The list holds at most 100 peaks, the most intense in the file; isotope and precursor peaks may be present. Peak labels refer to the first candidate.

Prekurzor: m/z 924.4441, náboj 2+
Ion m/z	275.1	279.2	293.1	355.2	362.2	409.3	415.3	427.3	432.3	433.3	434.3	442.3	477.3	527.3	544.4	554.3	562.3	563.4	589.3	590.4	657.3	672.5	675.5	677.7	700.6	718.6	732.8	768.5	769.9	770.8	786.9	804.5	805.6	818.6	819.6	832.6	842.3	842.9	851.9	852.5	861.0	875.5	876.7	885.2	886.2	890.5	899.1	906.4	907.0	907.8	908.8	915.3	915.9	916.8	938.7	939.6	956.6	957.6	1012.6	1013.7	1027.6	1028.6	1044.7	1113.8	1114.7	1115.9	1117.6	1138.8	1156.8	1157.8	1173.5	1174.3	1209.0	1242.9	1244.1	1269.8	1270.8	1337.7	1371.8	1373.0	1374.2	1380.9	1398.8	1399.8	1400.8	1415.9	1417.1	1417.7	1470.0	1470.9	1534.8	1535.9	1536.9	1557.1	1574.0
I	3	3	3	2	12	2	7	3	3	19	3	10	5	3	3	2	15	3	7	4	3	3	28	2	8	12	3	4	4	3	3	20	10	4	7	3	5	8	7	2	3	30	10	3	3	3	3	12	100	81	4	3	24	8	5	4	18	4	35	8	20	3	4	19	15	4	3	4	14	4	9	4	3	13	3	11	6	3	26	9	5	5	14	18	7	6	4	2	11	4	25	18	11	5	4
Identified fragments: 362.2 (y3 +SQK); 433.3 (y4 +A); 562.3 (y5 +E); 675.5 (y6 +L); 804.5 (y7 +E); 875.5 (y8 +A); 1012.6 (y9 +H); 1113.8 (y10 +T); 1242.9 (y11 +E); 1371.8 (y12 +E); 1534.8 (y13 +Y); 477.3 (b3 +[Carbamidomethyl]-QKY); 1044.7 (b8); 1173.5 (b9 +E); 415.3 (y4-18); 544.4 (y5-18); 589.3 (b4-17); 818.6 (b6-18); 819.6 (b6-17); 956.6 (b7-17); 1027.6 (b8-17); 1398.8 (b11-17); 434.3 (y4 isotope); 563.4 (y5 isotope); 805.6 (y7 isotope); 876.7 (y8 isotope); 957.6 (b7-17 isotope); 1013.7 (y9 isotope); 1028.6 (b8-17 isotope); 1114.7 (y10 isotope); 1373.0 (y12 isotope); 1535.9 (y13 isotope)
What it could be:
#1 [Carbamidomethyl]-QKYEETHAELEASQK	uncertain, 40%
#2 QK[Carbamidomethyl]YEETHAELEASQK	outside chance, 35%
#3 anything else	outside chance, 25%
Too few site-determining ions to place the modification firmly.
Precursor neutral mass: 1846.874 Da

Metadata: The biological material was derived from Mus musculus. Protease used: trypsin. Fragment spectra were generated by CID and measured on LTQ Orbitrap Elite. MS2 resolution: low (0.5 m/z tolerance).